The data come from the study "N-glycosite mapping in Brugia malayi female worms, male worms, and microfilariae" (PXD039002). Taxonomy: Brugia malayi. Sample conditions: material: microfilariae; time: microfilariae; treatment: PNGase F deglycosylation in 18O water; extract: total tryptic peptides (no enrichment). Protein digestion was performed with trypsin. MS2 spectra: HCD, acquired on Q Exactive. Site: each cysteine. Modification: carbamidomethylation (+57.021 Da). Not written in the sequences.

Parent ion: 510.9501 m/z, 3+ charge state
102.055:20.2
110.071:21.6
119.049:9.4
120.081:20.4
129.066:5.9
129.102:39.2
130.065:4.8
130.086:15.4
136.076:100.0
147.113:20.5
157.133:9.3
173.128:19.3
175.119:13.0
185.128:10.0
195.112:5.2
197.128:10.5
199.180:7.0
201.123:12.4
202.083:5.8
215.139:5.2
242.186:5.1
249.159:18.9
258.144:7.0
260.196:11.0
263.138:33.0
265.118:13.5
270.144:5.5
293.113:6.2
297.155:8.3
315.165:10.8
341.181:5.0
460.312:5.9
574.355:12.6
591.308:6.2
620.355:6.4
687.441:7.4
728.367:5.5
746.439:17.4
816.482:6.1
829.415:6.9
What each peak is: 147.113 -> y1; 260.196 -> y2; 460.312 -> y4; 574.355 -> y5; 687.441 -> y6; 816.482 -> y7; 242.186 -> b2; 129.102 -> y1-H2O; 130.086 -> y1-NH3; 102.055 -> Imm-E
Matches:
- LKNETEEINSLLK (high, 99%)
Theoretical neutral mass: 1529.8301 Da
Error: -1.1 ppm
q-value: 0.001
Taxon: Brugia malayi
Observed mass: 1529.828 Da